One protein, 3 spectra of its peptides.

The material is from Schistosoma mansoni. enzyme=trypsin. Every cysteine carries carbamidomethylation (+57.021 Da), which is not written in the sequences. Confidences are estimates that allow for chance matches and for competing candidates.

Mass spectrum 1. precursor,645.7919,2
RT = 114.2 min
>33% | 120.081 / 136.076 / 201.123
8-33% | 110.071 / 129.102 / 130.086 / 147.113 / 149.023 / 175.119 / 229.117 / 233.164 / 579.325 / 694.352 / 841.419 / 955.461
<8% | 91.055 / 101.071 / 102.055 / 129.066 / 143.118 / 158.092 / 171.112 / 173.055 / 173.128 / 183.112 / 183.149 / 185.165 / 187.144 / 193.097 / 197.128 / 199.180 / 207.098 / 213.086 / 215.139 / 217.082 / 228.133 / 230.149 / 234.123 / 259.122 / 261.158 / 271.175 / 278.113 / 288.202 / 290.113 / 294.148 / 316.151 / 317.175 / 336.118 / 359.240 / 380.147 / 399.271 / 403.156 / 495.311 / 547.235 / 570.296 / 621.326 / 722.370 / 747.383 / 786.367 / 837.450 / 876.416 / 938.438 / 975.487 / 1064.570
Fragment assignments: [(175.119, "y1"), (288.202, "y2"), (359.240, "y3"), (579.325, "y5"), (694.352, "y6"), (841.419, "y7"), (955.461, "y8"), (173.055, "b2"), (336.118, "b3"), (158.092, "y1-NH3"), (271.175, "y2-NH3"), (938.438, "y8-NH3"), (278.113, "int YN"), (120.081, "Imm-F"), (136.076, "Imm-Y")]
Shortlist:
* DGYNFDGYALR - 99%

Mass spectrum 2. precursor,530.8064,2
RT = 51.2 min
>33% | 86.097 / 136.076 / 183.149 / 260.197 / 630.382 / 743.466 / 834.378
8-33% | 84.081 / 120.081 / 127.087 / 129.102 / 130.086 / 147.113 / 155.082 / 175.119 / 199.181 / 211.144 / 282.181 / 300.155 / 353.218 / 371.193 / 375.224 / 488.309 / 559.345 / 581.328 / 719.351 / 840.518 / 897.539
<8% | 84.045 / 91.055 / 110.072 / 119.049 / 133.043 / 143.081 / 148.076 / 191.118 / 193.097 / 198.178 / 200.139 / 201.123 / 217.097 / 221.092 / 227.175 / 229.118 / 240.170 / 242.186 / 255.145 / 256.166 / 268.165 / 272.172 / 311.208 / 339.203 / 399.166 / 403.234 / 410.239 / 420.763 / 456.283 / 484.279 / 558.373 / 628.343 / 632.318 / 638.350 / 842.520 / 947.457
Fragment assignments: [(147.113, "y1"), (260.197, "y2"), (375.224, "y3"), (488.309, "y4"), (559.345, "y5"), (630.382, "y6"), (743.466, "y7"), (840.518, "y8"), (420.763, "y8(2+)"), (897.539, "y9"), (221.092, "b2"), (129.102, "y1-H2O"), (130.086, "y1-NH3"), (242.186, "y2-H2O"), (193.097, "a2"), (127.087, "int GP-CO"), (143.081, "int AA"), (155.082, "int GP"), (183.149, "int PI-CO"), (201.123, "int ID-CO"), (211.144, "int PI"), (229.118, "int ID"), (256.166, "int IAA"), (268.165, "int GPI"), (282.181, "int PIA"), (300.155, "int AID"), (339.203, "int GPIA"), (353.218, "int PIAA"), (371.193, "int AAID"), (581.328, "int PIAAID"), (84.081, "Imm-K-NH3"), (86.097, "Imm-L/I"), (136.076, "Imm-Y")]
Shortlist:
* YGPIAAIDLK - 99%

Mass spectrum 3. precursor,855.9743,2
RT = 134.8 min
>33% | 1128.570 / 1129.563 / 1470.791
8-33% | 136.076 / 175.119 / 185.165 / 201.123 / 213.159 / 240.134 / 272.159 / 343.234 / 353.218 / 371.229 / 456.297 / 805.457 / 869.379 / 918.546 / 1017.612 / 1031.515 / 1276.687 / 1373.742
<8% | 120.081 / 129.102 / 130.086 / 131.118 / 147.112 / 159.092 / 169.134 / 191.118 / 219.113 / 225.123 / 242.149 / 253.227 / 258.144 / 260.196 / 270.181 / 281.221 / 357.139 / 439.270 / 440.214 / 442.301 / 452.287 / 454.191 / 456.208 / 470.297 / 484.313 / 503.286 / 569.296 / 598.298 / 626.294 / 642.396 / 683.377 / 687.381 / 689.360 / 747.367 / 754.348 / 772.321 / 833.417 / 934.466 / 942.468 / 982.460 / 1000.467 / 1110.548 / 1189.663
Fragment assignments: [(147.112, "y1"), (260.196, "y2"), (503.286, "y4"), (689.360, "y5"), (833.417, "y7"), (934.466, "y8"), (1031.515, "y9"), (1128.570, "y10"), (213.159, "b2"), (470.297, "b5"), (129.102, "y1-H2O"), (130.086, "y1-NH3"), (1110.548, "y10-H2O"), (452.287, "b5-H2O"), (185.165, "a2"), (442.301, "a5"), (240.134, "int VTG-H2O"), (258.144, "int VTG"), (272.159, "int TGL"), (371.229, "int IVTG"), (440.214, "int PPTGS"), (626.294, "int PPTGSW"), (159.092, "Imm-W")]
Shortlist:
* VIVTGLPPTGSWQDLK - 99%

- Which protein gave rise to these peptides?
  Arginine/serine-rich splicing factor, putative (A0A5K4F676).

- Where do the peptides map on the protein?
  YGPIAAIDLK (29-38), DGYNFDGYALR (66-76), VIVTGLPPTGSWQDLK (120-135).

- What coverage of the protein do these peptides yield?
  Sequence coverage is 17% (37 of 224 residues).